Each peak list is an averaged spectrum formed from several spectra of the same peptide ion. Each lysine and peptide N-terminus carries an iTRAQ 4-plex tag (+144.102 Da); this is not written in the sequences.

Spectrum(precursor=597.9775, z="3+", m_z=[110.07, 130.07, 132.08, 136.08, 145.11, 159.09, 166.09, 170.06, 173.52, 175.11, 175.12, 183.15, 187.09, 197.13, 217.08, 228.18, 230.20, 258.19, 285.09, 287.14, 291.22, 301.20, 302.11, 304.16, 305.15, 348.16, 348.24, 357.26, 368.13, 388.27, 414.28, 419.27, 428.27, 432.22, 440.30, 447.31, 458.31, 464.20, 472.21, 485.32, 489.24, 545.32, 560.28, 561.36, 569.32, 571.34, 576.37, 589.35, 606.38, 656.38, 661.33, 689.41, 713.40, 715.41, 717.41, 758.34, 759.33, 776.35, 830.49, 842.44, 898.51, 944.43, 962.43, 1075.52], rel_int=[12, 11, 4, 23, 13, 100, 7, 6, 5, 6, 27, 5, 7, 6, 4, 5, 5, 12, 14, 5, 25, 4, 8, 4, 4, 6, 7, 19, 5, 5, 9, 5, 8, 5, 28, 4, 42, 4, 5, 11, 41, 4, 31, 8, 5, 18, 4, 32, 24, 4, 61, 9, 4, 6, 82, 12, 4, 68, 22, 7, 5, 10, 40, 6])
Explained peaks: 175.12 is y1; 304.16 is y2; 432.22 is y3; 489.24 is y4; 560.28 is y5; 661.33 is y6; 776.35 is y7; 962.43 is y8; 1075.52 is y9; 258.19 is b1; 357.26 is b2; 458.31 is b3; 589.35 is b4; 717.41 is b5; 830.49 is b6; 287.14 is y2-NH3; 472.21 is y4-NH3; 758.34 is y7-H2O; 759.33 is y7-NH3; 944.43 is y8-H2O; 440.30 is b3-H2O; 571.34 is b4-H2O; 230.20 is a1; 561.36 is a4; 689.41 is a5; 217.08 is int(DT); 302.11 is int(WD); 159.09 is imm. W; 145.11 is tag ion
Putative peptide: LVTMQIWDTAGQER, probability 99%
Formula: C75[13C]3H126N21[15N]O24S; Calculated monoisotopic mass: 1790.9107 Da; Explained intensity: 73%; Bond coverage: 13 of 13

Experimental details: Source organism: Plasmodium falciparum. Fragmentation = HCD.